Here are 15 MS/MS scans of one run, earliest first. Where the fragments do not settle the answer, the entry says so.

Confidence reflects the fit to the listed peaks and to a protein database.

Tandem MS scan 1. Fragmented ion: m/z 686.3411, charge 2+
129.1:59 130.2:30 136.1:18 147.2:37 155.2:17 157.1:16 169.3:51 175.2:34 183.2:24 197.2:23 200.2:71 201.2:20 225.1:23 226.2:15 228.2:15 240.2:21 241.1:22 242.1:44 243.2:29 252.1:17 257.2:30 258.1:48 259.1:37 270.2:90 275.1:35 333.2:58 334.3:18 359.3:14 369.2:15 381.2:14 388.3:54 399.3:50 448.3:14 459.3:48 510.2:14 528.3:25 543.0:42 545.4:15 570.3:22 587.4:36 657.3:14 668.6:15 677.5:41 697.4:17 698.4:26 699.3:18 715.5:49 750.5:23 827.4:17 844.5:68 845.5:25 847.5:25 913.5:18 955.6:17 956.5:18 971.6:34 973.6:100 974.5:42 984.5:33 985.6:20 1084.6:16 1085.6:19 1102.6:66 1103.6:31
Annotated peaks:
129.1: a1
147.2: y1
157.1: b1
242.1: a2
252.1: b2-H2O
257.2: y2-H2O
270.2: b2
275.1: y2
381.2: b3-H2O
388.3: y3
399.3: b3
459.3: y4
510.2: b4-H2O
528.3: b4
570.3: y5-NH3
587.4: y5
657.3: b5
677.5: precursor-H2O 2+
697.4: y6-H2O
698.4: y6-NH3
715.5: y6
827.4: y7-NH3
844.5: y7
845.5: y7 M+1
913.5: b7
956.5: y8-NH3 or a8
973.6: y8
974.5: y8 M+1
984.5: b8
985.6: b8 M+1
1084.6: y9-H2O
1085.6: y9-NH3
1102.6: y9
1103.6: y9 M+1
Plausible peptides: {"(fo)-QLEEEQQALQK": "probable"}
Chemical formula: C57H94N16O23
Bond coverage: 10 of 10
Species: Homo sapiens

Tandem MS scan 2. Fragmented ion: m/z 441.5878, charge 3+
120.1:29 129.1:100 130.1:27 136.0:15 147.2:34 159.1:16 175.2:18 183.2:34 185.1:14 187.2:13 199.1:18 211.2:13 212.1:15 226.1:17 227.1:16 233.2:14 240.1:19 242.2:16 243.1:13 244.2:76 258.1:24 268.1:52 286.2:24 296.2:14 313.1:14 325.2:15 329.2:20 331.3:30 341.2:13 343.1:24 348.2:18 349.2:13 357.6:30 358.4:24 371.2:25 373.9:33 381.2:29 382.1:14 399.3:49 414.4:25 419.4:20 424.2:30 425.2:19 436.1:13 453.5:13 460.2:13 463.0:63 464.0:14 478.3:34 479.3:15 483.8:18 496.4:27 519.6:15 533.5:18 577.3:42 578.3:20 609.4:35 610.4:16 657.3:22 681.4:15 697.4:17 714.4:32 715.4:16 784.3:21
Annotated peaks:
120.1: imm F
129.1: y1-H2O
147.2: y1
244.2: y2
268.1: b2-H2O
286.2: b2
331.3: y3
373.9: b6 2+
381.2: b3-H2O
399.3: b3
414.4: y7 2+ or b7-H2O 2+
463.0: y8 2+
478.3: y4
496.4: b4
519.6: y9 2+
577.3: y5
578.3: y5 M+1
609.4: b5
610.4: b5 M+1
714.4: y6
715.4: y6 M+1
Plausible peptides: {"(fo)-EKIPLHVFSPK": "probable"}
Chemical formula: C63H99N15O16
Bond coverage: 9 of 10

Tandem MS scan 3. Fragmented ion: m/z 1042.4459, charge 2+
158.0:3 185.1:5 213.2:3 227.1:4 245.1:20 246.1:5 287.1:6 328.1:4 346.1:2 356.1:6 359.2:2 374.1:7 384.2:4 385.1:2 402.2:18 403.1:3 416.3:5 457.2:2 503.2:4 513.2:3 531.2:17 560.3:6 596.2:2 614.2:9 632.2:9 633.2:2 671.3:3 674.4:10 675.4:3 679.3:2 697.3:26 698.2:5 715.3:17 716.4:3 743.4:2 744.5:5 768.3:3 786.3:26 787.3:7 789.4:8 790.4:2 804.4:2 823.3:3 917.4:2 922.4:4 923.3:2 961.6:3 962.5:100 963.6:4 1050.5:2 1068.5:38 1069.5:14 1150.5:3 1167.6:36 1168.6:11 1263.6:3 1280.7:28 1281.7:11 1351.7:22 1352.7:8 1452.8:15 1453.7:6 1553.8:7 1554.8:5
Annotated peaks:
359.2: y3
416.3: y4
503.2: y5
560.3: y6
632.2: b5-NH3
633.2: b5-NH3 M+1
823.3: a7
922.4: b8
923.3: b8 M+1
962.5: y18 2+
Plausible peptides: {"C(cam)DEDETTALVC(cam)DN(deam)GSGLVK": "favoured", "C(cam)DDEETTALVC(cam)DNGSGLVK isolated at M+1": "outside chance", "C(cam)DEDETTALVC(cam)DNGSGLVK isolated at M+1": "outside chance"}

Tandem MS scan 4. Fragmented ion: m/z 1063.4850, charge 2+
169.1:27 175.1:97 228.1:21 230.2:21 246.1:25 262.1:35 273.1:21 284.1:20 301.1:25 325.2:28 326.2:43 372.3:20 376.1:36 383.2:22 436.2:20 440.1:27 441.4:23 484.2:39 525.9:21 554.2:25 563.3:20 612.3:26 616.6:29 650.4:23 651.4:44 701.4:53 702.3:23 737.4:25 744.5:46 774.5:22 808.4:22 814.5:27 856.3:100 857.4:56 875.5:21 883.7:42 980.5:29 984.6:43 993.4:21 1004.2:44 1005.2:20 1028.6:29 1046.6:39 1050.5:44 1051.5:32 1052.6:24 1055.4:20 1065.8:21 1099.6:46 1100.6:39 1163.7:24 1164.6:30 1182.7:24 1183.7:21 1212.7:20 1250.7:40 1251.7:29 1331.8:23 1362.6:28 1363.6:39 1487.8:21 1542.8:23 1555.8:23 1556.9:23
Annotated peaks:
175.1: y1
262.1: b2
326.2: y2
376.1: b3
383.2: y3
484.2: y4
525.9: y10 2+
612.3: y6
856.3: y8
857.4: y8 M+1
993.4: y9
1050.5: y10
1051.5: y10 M+1
1163.7: y11
1250.7: y12
1251.7: y12 M+1
1363.6: y13
Plausible peptides: {"FNNWGGSLSLGHPFGATGC(triox)R": "probable"}
Chemical formula: C92H132N28O29S
Bond coverage: 13 of 19
Species: Homo sapiens

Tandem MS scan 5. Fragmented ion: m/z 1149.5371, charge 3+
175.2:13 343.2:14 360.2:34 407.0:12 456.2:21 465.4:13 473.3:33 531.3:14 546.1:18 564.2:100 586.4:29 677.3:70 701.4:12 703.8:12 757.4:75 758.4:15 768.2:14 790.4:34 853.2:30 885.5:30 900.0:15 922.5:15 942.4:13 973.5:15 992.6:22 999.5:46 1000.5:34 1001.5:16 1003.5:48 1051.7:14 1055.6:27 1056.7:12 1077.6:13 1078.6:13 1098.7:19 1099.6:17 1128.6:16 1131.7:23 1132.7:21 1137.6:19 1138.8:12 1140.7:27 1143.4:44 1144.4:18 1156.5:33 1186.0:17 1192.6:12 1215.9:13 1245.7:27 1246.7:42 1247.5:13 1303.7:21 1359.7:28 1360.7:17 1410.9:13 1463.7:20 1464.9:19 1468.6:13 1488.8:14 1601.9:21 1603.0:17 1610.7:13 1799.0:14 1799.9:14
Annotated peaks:
175.2: y1
531.3: y4
703.8: b12 2+
757.4: y6
758.4: y6 M+1
885.5: y7
900.0: y15 2+
992.6: b17 2+
1055.6: y9
1056.7: y9 M+1
1077.6: b9
1078.6: y18 2+
1143.4: precursor-H2O 3+
1156.5: y10
1186.0: y20 2+
1303.7: y11
1463.7: y12
1464.9: y12 M+1
1468.6: y24 2+
1610.7: y13
Plausible peptides: {"EGSTHNWQHITDQ(deam)IGMFC(cam)FTGLKPEQVER": "uncertain", "EGSTHN(deam)WQHITDQIGMFC(cam)FTGLKPEQVER": "outside chance", "EGSTHNWQHITDQIGMFC(cam)FTGLKPEQVER isolated at M+1": "outside chance", "EGSTHNWQ(deam)HITDQIGMFC(cam)FTGLKPEQVER": "outside chance"}
Species: Homo sapiens

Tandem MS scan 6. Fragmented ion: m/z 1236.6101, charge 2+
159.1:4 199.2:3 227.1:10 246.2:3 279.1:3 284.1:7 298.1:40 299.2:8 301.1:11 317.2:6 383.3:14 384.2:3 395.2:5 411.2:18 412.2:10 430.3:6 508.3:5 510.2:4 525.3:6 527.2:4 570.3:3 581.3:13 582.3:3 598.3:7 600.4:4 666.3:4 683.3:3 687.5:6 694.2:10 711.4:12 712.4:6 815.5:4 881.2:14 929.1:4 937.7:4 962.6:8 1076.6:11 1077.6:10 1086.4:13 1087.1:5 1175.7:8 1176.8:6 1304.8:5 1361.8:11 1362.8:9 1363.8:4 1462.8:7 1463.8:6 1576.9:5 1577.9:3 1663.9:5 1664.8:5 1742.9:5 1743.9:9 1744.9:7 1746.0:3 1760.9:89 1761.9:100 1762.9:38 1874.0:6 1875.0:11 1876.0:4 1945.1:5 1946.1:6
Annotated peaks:
246.2: y2
284.1: b2-NH3
301.1: b2
317.2: y3
430.3: y4
510.2: b4-NH3
527.2: b4
570.3: a5
581.3: b5-NH3
582.3: b5-NH3 M+1
598.3: b5
600.4: y6
683.3: a6
687.5: y7
694.2: b6-NH3
711.4: b6
712.4: b6 M+1
815.5: y8
929.1: y18-H2O 2+
962.6: y9
1076.6: y10
1086.4: y21 2+
1175.7: y11
1176.8: y11 M+1
1304.8: y12
1361.8: y13
1362.8: y13 M+1
1462.8: y14
1463.8: y14 M+1
1743.9: y17-H2O
1761.9: y17
1762.9: y17 M+1
1875.0: y18
1876.0: y18 M+1
Plausible peptides: {"WNPEALPSN(deam)TGEVNFQSGIIAAR": "favoured", "WNPEALPSNTGEVNFQSGIIAAR isolated at M+1": "outside chance", "WNPEALPSNTGEVN(deam)FQSGIIAAR": "outside chance"}
Species: Homo sapiens

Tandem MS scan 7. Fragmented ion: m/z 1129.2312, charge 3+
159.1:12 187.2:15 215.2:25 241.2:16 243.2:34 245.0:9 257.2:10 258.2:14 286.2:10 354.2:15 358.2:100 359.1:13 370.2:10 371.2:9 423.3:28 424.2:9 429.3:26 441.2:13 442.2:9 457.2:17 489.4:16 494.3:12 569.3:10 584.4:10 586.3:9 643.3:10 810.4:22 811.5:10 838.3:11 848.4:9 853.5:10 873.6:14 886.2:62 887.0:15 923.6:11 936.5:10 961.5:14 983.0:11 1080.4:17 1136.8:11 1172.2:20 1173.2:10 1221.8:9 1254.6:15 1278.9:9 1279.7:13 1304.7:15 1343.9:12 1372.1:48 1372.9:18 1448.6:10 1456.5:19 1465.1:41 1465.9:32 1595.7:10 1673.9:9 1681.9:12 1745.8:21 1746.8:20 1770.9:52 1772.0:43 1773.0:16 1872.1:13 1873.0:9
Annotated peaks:
159.1: imm W
215.2: a2
243.2: b2
257.2: y2-H2O
258.2: y2-NH3
358.2: b3
359.1: b3 M+1
370.2: y3-H2O
429.3: a4
457.2: b4
489.4: y4
643.3: b5
810.4: y7
811.5: y7 M+1
838.3: y16 2+
853.5: y24 3+
886.2: y17 2+
923.6: y8
1343.9: y25 2+
1372.1: y26 2+
1456.5: y27-H2O 2+
1465.1: y27 2+
Plausible peptides: {"IEDVWGENVALTWTPPKDDGN(-nh3)AAITGYTIQK": "favoured"}

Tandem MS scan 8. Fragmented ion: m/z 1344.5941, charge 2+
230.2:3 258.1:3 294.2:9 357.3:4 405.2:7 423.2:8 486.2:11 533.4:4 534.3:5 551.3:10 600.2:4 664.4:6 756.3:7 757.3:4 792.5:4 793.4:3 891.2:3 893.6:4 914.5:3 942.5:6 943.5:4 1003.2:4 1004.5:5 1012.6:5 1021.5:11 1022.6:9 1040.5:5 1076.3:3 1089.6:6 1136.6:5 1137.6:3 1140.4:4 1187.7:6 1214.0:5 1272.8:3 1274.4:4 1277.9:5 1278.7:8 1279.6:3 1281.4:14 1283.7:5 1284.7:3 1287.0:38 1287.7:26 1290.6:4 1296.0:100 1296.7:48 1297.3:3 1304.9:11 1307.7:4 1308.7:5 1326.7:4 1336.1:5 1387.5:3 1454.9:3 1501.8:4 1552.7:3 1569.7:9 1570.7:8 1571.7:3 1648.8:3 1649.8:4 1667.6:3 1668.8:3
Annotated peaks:
230.2: a2
258.1: b2
294.2: y2
357.3: b3
405.2: y3-H2O
423.2: y3
486.2: b4
533.4: y4-H2O
534.3: y4-NH3
551.3: y4
600.2: b6
664.4: y5
756.3: b8-H3PO4
757.3: b8-H3PO4 M+1
792.5: y6
942.5: b10-H3PO4
943.5: b10-H3PO4 M+1
1021.5: y8
1022.6: y8 M+1
1040.5: b10
1089.6: b11-H3PO4
1136.6: y9
1137.6: y9 M+1
1274.4: b12
1283.7: y10
1284.7: y10 M+1
1296.0: precursor-H3PO4 2+
1307.7: b13-H3PO4
1387.5: b13-H2O
1501.8: y12
1552.7: b14
1569.7: b15-H3PO4
1570.7: b15-H3PO4 M+1
1648.8: y13
1667.6: b15
1668.8: b15 M+1
Plausible peptides: {"RTVEGGSS(ph)SVFSMFDQTQIQEFK": "uncertain", "RTVEGGS(ph)SSVFSMFDQTQIQEFK": "outside chance", "RTVEGGSSS(ph)VFSMFDQTQIQEFK": "outside chance"}
Species: Homo sapiens

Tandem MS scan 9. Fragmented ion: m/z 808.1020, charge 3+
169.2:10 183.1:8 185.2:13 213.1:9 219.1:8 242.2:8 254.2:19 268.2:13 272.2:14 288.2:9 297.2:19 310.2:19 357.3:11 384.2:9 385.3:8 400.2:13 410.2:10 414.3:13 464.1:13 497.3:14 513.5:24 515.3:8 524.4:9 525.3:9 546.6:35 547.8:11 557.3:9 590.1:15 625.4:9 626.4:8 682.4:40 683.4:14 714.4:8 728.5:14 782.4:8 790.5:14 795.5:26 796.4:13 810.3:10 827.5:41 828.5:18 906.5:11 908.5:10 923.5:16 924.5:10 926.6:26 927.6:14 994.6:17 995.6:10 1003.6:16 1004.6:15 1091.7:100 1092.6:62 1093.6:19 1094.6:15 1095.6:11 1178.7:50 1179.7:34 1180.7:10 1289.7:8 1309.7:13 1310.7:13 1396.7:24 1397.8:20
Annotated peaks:
183.1: b2-H2O
254.2: b3-H2O
272.2: b3
310.2: y2
357.3: a4
513.5: b11 2+ or b5
524.4: y4
546.6: y10 2+
590.1: y11 2+
625.4: y5
682.4: y6
683.4: y6 M+1
714.4: b15 2+
728.5: b8
795.5: y7
796.4: y7 M+1
827.5: b9
828.5: b9 M+1
906.5: y8-NH3
908.5: b10-H2O
923.5: y8
924.5: y8 M+1
926.6: b10
927.6: b10 M+1
994.6: y9
995.6: y9 M+1
1091.7: y10
1092.6: y10 M+1
1178.7: y11
1179.7: y11 M+1
1309.7: y12
1310.7: y12 M+1
1396.7: y13
1397.8: y13 M+1
Plausible peptides: {"ISALQSAGVVVSMSPAQLGTTIYK isolated at M+1": "uncertain", "ISALQSAGVVVSMSPAQ(deam)LGTTIYK": "outside chance"}

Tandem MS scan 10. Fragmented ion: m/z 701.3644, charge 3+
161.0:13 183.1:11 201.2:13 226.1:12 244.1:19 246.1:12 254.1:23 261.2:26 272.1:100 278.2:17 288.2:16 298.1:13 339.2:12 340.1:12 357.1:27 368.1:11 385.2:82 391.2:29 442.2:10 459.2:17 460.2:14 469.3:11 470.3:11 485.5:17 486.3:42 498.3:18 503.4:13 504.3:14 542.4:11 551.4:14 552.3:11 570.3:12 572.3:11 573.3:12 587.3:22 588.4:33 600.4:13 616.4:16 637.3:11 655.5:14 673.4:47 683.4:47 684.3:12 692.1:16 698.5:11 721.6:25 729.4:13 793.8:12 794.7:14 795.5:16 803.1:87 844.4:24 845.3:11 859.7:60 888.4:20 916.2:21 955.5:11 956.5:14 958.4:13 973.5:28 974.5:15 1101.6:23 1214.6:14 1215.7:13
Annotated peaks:
254.1: b2-H2O
261.2: y2
272.1: b2
357.1: a3
368.1: b3-NH3 or y9 3+
385.2: b3
486.3: y4
498.3: b4
542.4: y9-H2O 2+
551.4: y9 2+
570.3: y5-NH3
587.3: y5
655.5: y11-H2O 2+
721.6: y12 2+
803.1: y13 2+
844.4: y7
845.3: y7 M+1
859.7: y14 2+
888.4: b7
916.2: y15 2+
955.5: y8-H2O
956.5: y8-NH3
973.5: y8
974.5: y8 M+1
1101.6: y9
1214.6: y10
1215.7: y10 M+1
Plausible peptides: {"(fo)-DQLIYNLLKEEQTPQNK": "probable"}
Chemical formula: C92H148N24O32
Bond coverage: 11 of 16
Species: Homo sapiens

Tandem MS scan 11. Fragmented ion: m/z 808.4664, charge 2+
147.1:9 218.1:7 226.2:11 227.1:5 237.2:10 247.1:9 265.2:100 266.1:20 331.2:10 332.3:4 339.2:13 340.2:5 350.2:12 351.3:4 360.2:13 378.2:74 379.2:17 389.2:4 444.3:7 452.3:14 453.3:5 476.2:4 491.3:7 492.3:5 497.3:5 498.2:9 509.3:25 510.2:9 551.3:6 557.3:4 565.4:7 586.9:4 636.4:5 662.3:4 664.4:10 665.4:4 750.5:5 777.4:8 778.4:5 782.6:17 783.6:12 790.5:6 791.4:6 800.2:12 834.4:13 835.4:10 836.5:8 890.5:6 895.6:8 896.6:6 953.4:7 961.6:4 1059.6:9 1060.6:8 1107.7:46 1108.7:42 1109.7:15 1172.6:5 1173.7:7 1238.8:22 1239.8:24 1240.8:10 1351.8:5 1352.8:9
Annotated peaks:
147.1: y1
218.1: y2
237.2: a2
247.1: b2-H2O
265.2: b2
331.2: y3
350.2: a3
360.2: b3-H2O
378.2: b3
379.2: b3 M+1
444.3: y4
491.3: b4-H2O
509.3: b4
510.2: b4 M+1
557.3: y5
586.9: b10 2+
782.6: y7
834.4: b7
895.6: y8
896.6: y8 M+1
1059.6: b9
1107.7: y10
1172.6: b10
1238.8: y11
1351.8: y12
Plausible peptides: {"(fo)-VHIMPDIPQIILAK": "favoured"}

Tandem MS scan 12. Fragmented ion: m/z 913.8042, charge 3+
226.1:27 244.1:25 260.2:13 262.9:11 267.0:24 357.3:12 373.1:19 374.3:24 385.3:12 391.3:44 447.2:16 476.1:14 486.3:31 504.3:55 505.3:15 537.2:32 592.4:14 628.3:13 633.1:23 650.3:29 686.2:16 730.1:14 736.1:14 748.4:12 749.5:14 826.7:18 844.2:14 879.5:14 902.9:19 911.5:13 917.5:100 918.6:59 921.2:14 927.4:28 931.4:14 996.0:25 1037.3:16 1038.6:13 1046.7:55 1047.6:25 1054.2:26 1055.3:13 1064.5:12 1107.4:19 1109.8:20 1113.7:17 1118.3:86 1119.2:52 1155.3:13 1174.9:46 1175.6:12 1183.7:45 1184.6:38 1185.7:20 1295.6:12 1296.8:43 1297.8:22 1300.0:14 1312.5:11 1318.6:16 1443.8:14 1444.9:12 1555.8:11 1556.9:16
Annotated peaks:
260.2: y2
357.3: y3-NH3
373.1: b3-H2O
374.3: y3
391.3: b3
486.3: b4-H2O
504.3: b4
505.3: b4 M+1
537.2: y4
592.4: y10 2+
650.3: y5
748.4: b6
749.5: y6
879.5: b7
911.5: b15 2+
917.5: y8
918.6: y8 M+1
1046.7: y9
1047.6: y9 M+1
1064.5: b9-NH3
1118.3: y19 2+
1174.9: y20 2+
1183.7: y10
1184.6: y10 M+1
1295.6: b11
1296.8: b22 2+ or y11
1443.8: y12
1444.9: y12 M+1
1555.8: b13
Plausible peptides: {"FDKIEDMAMLTFLHEPAVLYNLK isolated at M+1": "probable"}
Chemical formula: C127H196N28O35S2
Bond coverage: 13 of 22
Species: Homo sapiens

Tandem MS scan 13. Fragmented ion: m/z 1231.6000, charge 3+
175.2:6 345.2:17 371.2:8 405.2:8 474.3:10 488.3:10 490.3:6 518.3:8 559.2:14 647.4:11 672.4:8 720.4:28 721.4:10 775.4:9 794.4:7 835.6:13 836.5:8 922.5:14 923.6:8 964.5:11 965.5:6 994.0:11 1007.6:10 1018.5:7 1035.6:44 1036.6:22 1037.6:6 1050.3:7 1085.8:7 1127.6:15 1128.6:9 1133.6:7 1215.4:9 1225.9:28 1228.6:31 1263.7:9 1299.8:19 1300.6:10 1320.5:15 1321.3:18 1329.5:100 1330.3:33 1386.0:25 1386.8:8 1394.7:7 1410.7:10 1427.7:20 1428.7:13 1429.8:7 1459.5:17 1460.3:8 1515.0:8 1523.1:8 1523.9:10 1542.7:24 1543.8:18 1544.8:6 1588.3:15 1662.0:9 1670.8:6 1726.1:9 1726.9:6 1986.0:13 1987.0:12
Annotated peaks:
175.2: y1
345.2: y3
371.2: b3
474.3: y4
490.3: a4
518.3: b4
647.4: b5
720.4: y6
721.4: y6 M+1
775.4: b6
835.6: y7
836.5: y7 M+1
922.5: b7
923.6: b7 M+1
964.5: y8
965.5: y8 M+1
994.0: y17 2+
1007.6: a8
1018.5: b8-NH3
1035.6: b8
1036.6: b8 M+1
1050.3: y18 2+
1127.6: y9
1128.6: y9 M+1
1133.6: b19 2+
1215.4: y21 2+
1225.9: precursor-H2O 3+
1228.6: y10
1263.7: b10
1299.8: y11
1300.6: y11 M+1
1329.5: y23 2+
1386.0: y24 2+
1394.7: b11
1410.7: y12-NH3
1427.7: y12
1428.7: y12 M+1
1523.9: y26 2+
1542.7: y13
1543.8: y13 M+1
1588.3: y27 2+
1662.0: y28 2+
1670.8: y14
1726.1: y29 2+
Plausible peptides: {"KIEFEQFLPMMQAISNN(deam)KDQATYEDFVEGLR": "uncertain", "KIEFEQFLPMMQAISN(deam)NKDQATYEDFVEGLR": "uncertain", "KIEFEQFLPMMQAISNNKDQ(deam)ATYEDFVEGLR": "outside chance", "KIEFEQFLPMMQ(deam)AISNNKDQATYEDFVEGLR": "outside chance"}
Species: Homo sapiens

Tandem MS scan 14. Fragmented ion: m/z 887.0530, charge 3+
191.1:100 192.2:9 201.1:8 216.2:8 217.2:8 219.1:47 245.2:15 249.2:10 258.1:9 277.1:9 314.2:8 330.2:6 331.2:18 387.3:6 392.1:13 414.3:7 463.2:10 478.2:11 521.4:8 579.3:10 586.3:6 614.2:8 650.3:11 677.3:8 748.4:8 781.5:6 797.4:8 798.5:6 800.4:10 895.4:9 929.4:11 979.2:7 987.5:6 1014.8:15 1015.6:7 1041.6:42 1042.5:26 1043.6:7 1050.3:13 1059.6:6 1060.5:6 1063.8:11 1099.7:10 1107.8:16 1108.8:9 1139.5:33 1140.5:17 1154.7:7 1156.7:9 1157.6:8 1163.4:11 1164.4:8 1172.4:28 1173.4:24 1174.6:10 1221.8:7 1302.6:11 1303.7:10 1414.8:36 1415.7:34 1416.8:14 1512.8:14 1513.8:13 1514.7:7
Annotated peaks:
191.1: a2
201.1: b2-H2O
216.2: y2-H3PO4
219.1: b2
314.2: y2
330.2: b3-H2O
331.2: y3-H3PO4
463.2: b4
478.2: y4-H3PO4
521.4: y9-H3PO4 2+
579.3: y5-H3PO4
650.3: y6-H3PO4
677.3: y5
748.4: y6
797.4: y7-H3PO4
800.4: b14-H2O 2+
895.4: y7
979.2: y16-H3PO4 2+
1014.8: y17-H3PO4 2+
1041.6: y9-H3PO4
1050.3: y18-H3PO4 2+
1063.8: y17 2+
1107.8: y19-H3PO4 2+
1139.5: y9
1140.5: y9 M+1
1154.7: y10-H3PO4
1156.7: y19 2+
1172.4: y20-H3PO4 2+
1414.8: y12-H3PO4
1512.8: y12
1513.8: y12 M+1
Plausible peptides: {"AFEDAAEEFHPYIPFFATFDS(ph)K": "secure"}
Chemical formula: C124H164N25O39P
Bond coverage: 10 of 21
Species: Homo sapiens

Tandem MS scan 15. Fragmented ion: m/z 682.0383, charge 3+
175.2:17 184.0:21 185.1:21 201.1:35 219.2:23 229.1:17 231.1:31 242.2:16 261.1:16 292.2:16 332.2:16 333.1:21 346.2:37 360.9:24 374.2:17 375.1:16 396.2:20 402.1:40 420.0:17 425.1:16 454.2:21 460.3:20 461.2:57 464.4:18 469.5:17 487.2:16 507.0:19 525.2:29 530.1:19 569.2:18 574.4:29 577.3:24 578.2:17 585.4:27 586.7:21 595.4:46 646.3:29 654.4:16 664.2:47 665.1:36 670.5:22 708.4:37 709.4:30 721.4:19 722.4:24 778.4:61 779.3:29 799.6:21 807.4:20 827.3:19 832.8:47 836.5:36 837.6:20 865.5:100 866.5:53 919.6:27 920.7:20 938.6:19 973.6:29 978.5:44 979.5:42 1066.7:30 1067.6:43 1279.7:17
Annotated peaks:
231.1: y4 2+
346.2: y3
461.2: y4
469.5: b8 2+
574.4: y5
577.3: b5-H2O
595.4: b5
708.4: b6
721.4: y6
778.4: y7
779.3: y7 M+1
836.5: b7
865.5: y8
866.5: y8 M+1
919.6: b8-H2O
920.7: b8-H2O M+1
978.5: y9
1066.7: b9
Plausible peptides: {"ELKE(-h2o)LLQTELSGFLDAQK": "uncertain", "E(-h2o)LKELLQTELSGFLDAQK": "outside chance"}
Species: Homo sapiens

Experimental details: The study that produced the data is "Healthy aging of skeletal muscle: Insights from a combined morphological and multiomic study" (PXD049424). Derived from Homo sapiens. The sample: material: skeletal muscle biopsy; clinical group: healthy (no neuromuscular disorder); extract: whole tissue protein lysate, tryptic digest. Protease for the digest: trypsin. Instrument used: Orbitrap Fusion Lumos. Fragmentation used: HCD. Low-resolution MS/MS; allow 0.5 m/z on fragment masses.